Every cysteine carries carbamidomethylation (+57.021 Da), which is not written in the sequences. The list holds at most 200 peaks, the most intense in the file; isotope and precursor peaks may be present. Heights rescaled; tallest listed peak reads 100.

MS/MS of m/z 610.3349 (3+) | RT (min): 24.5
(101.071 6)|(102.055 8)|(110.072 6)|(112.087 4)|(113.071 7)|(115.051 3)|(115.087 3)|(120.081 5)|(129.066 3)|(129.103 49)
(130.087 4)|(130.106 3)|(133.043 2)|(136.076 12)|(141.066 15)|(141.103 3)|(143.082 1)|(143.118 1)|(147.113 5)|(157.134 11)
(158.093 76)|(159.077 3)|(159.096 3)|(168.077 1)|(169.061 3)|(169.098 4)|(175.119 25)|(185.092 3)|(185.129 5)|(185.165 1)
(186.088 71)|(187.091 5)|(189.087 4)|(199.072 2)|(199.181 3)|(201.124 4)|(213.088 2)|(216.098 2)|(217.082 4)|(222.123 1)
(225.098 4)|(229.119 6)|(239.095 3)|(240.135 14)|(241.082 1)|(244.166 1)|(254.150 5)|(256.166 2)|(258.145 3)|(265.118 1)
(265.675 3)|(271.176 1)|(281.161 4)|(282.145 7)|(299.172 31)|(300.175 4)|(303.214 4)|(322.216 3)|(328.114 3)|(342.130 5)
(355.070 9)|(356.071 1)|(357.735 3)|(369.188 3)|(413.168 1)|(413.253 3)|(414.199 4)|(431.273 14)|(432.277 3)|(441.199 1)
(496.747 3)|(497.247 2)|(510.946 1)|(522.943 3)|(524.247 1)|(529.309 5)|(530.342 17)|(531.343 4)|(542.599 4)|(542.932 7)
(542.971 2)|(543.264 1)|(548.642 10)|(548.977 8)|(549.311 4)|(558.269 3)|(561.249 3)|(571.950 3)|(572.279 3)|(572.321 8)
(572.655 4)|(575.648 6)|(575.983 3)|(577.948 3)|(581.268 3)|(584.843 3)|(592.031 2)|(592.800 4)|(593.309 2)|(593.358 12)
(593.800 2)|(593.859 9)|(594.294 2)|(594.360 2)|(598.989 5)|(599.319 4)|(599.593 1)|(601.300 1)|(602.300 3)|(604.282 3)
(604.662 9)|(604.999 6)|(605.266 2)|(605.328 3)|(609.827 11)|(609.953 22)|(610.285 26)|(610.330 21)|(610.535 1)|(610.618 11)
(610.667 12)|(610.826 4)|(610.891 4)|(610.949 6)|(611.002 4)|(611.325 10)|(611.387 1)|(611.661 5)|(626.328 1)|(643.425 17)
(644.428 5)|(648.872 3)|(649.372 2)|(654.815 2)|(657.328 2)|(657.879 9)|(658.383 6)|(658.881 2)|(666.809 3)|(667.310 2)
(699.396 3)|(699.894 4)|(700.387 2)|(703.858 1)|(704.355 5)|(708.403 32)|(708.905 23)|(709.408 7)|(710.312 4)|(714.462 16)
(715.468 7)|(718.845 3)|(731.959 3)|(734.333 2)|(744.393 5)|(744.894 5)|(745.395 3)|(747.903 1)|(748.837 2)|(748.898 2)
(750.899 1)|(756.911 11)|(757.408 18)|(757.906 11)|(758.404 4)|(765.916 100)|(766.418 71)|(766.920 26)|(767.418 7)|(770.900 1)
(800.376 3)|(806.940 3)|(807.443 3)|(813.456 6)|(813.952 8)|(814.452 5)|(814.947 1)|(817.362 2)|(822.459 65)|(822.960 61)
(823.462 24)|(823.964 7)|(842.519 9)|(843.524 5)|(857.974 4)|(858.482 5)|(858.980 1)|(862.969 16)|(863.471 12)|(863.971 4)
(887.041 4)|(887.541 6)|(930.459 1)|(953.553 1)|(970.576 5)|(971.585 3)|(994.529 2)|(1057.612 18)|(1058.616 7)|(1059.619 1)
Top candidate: NAIDTEKSQQALVQKR
Chance of being right: 0.99
Other candidates: none
Modified residues: none | Calculated mass: 1827.9803 Da | Precursor error: +1.4 ppm | Intensity explained: 70% | Cleavages seen: 15 of 15 | Source protein: ATP synthase peripheral stalk subunit b, mitochondrial (ATP5PB, P24539) | Order taken from the database: none
Matched peaks: 175.119 -> y(1); 303.214 -> y(2); 431.273 -> y(3); 530.342 -> y(4); 265.675 -> y(4) 2+; 643.425 -> y(5); 322.216 -> y(5) 2+; 714.462 -> y(6); 357.735 -> y(6) 2+; 842.519 -> y(7); 970.576 -> y(8); 1057.612 -> y(9); 529.309 -> y(9) 2+; 593.358 -> y(10) 2+; 657.879 -> y(11) 2+; 708.403 -> y(12) 2+; 765.916 -> y(13) 2+; 510.946 -> y(13) 3+; 822.459 -> y(14) 2+; 548.642 -> y(14) 3+; 857.974 -> y(15) 2+; 572.321 -> y(15) 3+; 186.088 -> b(2); 299.172 -> b(3); 414.199 -> b(4); 558.269 -> b(10) 2+; 413.253 -> y(7)-NH3 2+; 953.553 -> y(8)-NH3; 584.843 -> y(10)-NH3 2+; 648.872 -> y(11)-H2O 2+; 699.396 -> y(12)-H2O 2+; 699.894 -> y(12)-NH3 2+; 756.911 -> y(13)-H2O 2+; 757.408 -> y(13)-NH3 2+; 813.456 -> y(14)-H2O 2+; 813.952 -> y(14)-NH3 2+; 168.077 -> b(2)-H2O; 169.061 -> b(2)-NH3; 281.161 -> b(3)-H2O; 282.145 -> b(3)-NH3; 158.093 -> a(2); 271.176 -> a(3); 604.662 -> precursor-NH3 3+; 610.330 -> precursor 3+; 157.134 -> AI-CO internal; 185.129 -> AI internal; 189.087 -> DT-CO internal; 199.072 -> DT-H2O internal; 201.124 -> ID-CO internal; 216.098 -> SQ internal; 217.082 -> DT internal; 229.119 -> ID internal; 240.135 -> EK-H2O internal; 258.145 -> EK internal; 101.071 -> immonium Q; 102.055 -> immonium E; 112.087 -> immonium R-NH3; 159.096 -> a(2) iso1; 187.091 -> b(2) iso1; 300.175 -> b(3) iso1; 432.277 -> y(3) iso1; 531.343 -> y(4) iso1; 548.977 -> y(14) 3+ iso1; 549.311 -> y(14) 3+ iso2; 572.655 -> y(15) 3+ iso1; 593.859 -> y(10) 2+ iso1; 594.360 -> y(10) 2+ iso2; 604.999 -> precursor-NH3 3+ iso1; 605.328 -> precursor-NH3 3+ iso2; 610.667 -> precursor 3+ iso1; 644.428 -> y(5) iso1; 649.372 -> y(11)-H2O 2+ iso1; 658.383 -> y(11) 2+ iso1; 658.881 -> y(11) 2+ iso2; 708.905 -> y(12) 2+ iso1; 709.408 -> y(12) 2+ iso2; 715.468 -> y(6) iso1; 757.906 -> y(13)-NH3 2+ iso1; 758.404 -> y(13)-NH3 2+ iso2; 766.418 -> y(13) 2+ iso1; 766.920 -> y(13) 2+ iso2; 767.418 -> y(13) 2+ iso3; 814.452 -> y(14)-NH3 2+ iso1; 814.947 -> y(14)-NH3 2+ iso2; 822.960 -> y(14) 2+ iso1; 823.462 -> y(14) 2+ iso2; 823.964 -> y(14) 2+ iso3; 843.524 -> y(7) iso1; 858.482 -> y(15) 2+ iso1; 858.980 -> y(15) 2+ iso2; 971.585 -> y(8) iso1; 1058.616 -> y(9) iso1; 1059.619 -> y(9) iso2

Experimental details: The origin of the sample is Homo sapiens. Experimental condition: strain: K562; material: nuclear fraction; extract: total protein; method: nanoLC-MS/MS Q Exactive Plus, data-dependent. Fragmentation was done with HCD.